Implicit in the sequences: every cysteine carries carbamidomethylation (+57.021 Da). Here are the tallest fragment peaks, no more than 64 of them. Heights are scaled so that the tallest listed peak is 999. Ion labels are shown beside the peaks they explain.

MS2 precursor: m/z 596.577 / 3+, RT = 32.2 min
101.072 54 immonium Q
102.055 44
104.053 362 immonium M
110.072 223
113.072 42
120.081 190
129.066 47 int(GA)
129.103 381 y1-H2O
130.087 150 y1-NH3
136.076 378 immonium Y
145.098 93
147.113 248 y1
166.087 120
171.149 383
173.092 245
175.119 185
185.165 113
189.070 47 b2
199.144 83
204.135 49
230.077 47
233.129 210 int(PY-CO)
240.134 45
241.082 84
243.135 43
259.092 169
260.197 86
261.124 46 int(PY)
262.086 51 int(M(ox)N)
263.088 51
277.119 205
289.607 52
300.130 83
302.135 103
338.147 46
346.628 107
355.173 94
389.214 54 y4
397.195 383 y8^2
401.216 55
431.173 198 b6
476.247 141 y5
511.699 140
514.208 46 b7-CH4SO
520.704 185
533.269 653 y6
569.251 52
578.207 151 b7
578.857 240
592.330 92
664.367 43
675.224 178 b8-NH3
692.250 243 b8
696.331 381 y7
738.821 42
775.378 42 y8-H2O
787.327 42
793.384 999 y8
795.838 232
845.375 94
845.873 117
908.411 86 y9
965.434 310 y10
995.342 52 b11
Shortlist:
* MGGGGAM(ox)NMGDPYGSGGQK (90%)
* M(ox)GGGGAMNMGDPYGSGGQK (5%)
Localization is not certain.
PTMs: oxidation on M7 | Formula: C70H110N22O27S3 | Intensity explained: 58% | Backbone bonds with an ion: 12 of 18 | Protein: Splicing factor, proline- and glutamine-rich (SFPQ, P23246) | Protein positions: 612-630 | Observed mass: 1786.709 Da | Stretches of unproven order: M1-G2, G3-A6, G16-Q18

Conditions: Sample origin: Homo sapiens. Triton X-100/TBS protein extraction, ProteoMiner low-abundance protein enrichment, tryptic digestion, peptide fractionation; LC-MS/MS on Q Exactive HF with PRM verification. Conditions of this sample: material: kidney tissue; method: LC-MS/MS, Q Exactive HF. The protease used was trypsin. Fragmentation: HCD.